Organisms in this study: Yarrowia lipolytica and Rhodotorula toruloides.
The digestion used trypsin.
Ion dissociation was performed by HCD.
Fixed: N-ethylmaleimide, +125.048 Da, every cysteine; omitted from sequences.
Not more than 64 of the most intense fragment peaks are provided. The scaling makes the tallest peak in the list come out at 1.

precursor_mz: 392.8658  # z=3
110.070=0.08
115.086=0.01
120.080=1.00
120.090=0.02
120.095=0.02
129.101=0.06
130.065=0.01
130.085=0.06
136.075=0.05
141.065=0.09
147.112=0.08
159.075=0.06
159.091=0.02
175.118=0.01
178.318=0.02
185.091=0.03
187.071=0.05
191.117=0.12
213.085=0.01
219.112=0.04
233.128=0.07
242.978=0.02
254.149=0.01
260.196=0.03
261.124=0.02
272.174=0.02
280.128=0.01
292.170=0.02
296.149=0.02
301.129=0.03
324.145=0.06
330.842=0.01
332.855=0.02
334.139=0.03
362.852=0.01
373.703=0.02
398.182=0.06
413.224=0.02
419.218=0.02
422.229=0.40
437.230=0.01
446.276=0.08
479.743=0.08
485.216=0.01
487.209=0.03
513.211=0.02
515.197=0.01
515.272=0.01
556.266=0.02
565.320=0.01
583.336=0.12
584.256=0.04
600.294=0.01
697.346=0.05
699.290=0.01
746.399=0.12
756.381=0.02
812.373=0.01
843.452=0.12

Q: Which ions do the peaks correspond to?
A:
y1+ 147.112
y2+ 260.196
y3+ 446.276
y4+ 583.336
y4++ 292.170
y5+ 746.399
y5++ 373.703
y6+ 843.452
y6++ 422.229
y7++ 479.743
b2+ 219.112
b3+ 334.139
y1-H2O+ 129.101
y1-NH3+ 130.085
y4-H2O+ 565.320
a2+ 191.117
AD-CO internal 159.075
DP-CO internal 185.091
AD internal 187.071
DP internal 213.085
PY-CO internal 233.128
PY internal 261.124
HW-CO internal 296.149
YH internal 301.129
HW internal 324.145
PYH internal 398.182
HWL internal 437.230
YHW internal 487.209
DPYH internal 513.211
YHWL internal 600.294
PYHWL internal 697.346
H immonium 110.070
F immonium 120.080
Y immonium 136.075
W immonium 159.091

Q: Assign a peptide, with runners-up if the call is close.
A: FADPYHWLK (99%)

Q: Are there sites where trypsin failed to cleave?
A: Missed sites: 0.

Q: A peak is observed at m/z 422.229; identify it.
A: The identity of the m/z 422.229 peak is y6++: the last 6 residues (PYHWLK), charge 2+.